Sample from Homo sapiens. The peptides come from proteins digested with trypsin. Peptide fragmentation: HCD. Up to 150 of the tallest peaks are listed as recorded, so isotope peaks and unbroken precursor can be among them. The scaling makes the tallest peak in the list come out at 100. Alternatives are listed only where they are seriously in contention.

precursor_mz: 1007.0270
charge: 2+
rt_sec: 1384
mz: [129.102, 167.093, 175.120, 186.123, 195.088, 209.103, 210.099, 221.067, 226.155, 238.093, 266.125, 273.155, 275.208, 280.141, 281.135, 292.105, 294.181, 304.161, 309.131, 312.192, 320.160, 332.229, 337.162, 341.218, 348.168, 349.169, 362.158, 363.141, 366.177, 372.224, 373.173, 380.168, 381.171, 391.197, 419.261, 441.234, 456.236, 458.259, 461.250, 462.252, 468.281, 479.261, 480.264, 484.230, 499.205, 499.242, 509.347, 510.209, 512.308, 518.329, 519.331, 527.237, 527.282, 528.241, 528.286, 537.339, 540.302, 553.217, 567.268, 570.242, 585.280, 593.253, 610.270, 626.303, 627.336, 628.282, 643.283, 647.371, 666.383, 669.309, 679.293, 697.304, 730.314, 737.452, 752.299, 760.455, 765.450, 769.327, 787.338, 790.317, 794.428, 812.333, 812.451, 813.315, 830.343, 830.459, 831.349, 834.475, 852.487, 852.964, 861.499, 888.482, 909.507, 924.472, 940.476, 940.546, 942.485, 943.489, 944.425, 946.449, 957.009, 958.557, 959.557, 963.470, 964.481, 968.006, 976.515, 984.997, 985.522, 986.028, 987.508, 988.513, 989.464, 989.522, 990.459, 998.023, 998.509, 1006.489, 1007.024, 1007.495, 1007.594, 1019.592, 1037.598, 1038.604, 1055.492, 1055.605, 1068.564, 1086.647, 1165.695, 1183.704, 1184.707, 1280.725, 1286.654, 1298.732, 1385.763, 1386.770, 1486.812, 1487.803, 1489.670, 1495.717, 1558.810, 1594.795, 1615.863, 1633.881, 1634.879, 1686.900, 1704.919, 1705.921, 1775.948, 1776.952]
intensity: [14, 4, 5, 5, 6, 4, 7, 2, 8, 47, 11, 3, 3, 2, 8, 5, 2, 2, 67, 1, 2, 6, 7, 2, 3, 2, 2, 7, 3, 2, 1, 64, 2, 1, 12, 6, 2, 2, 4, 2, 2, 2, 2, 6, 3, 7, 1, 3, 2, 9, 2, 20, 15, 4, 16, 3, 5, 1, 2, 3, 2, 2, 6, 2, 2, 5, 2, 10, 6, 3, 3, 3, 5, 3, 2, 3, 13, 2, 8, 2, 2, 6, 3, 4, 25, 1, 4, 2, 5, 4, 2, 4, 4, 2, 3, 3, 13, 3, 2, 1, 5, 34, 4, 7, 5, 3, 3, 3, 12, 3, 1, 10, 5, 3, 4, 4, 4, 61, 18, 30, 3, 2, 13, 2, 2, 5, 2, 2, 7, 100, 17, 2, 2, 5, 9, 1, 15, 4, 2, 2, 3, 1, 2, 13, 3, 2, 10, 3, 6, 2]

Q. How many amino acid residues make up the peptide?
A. It contains 19 residues.

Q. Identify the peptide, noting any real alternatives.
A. (carb)-GHAAFTSDPKPTIEVSGKK, 99%

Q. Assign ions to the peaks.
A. 275.208 = y2 +KK; 332.229 = y3 +G; 419.261 = y4 +S; 518.329 = y5 +V; 647.371 = y6 +E; 760.455 = y7 +I; 861.499 = y8 +T; 958.557 = y9 +P; 1086.647 = y10 +K; 1183.704 = y11 +P; 1298.732 = y12 +D; 1385.763 = y13 +S; 1486.812 = y14 +T; 1633.881 = y15 +F; 1704.919 = y16 +A; 852.964 = y16++; 1775.948 = y17 +A; 888.482 = y17++; 957.009 = y18++ +H; 238.093 = b2 +(carb)-GH; 309.131 = b3 +A; 380.168 = b4 +A; 527.237 = b5 +F; 628.282 = b6 +T; 830.343 = b8 +SD; 1055.492 = b10 +PK; 1495.717 = b14; 1594.795 = b15 +V; 129.102 = y1-H2O; 940.546 = y9-H2O; 1165.695 = y11-H2O; 1280.725 = y12-H2O; 1615.863 = y15-H2O; 1686.900 = y16-H2O; 362.158 = b4-H2O; 610.270 = b6-H2O; 697.304 = b7-H2O; 812.333 = b8-H2O; 210.099 = a2; 281.135 = a3; 499.242 = a5; 998.023 = precursor-H2O++; 998.509 = precursor-NH3++; 1007.024 = precursor++; 186.123 = internal GK; 209.103 = internal HA; 226.155 = internal PK; 273.155 = internal SGK; 280.141 = internal HAA; 294.181 = internal PTI-H2O; 312.192 = internal PTI; 320.160 = internal AFT; 372.224 = internal VSGK; 373.173 = internal EVSG; 391.197 = internal AAFT; 441.234 = internal PTIE; 537.339 = internal PKPTI; 540.302 = internal PTIEV; 627.336 = internal PTIEVS; 666.383 = internal PKPTIE; 381.171 = b4 M+1; 519.331 = y5 M+1; 528.241 = b5 M+1; 831.349 = b8 M+1; 959.557 = y9 M+1; 1184.707 = y11 M+1; 1386.770 = y13 M+1; 1487.803 = y14 M+1; 1634.879 = y15 M+1; 1705.921 = y16 M+1; 1776.952 = y17 M+1

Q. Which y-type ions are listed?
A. y2, y3, y4, y5, y6, y7, y8, y9, y10, y11, y12, y13, y14, y15, y16, y17 and y18.

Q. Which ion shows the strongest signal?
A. The signal at m/z 1183.704 corresponds to y11, namely the last 11 residues (PKPTIEVSGKK), charge 1+.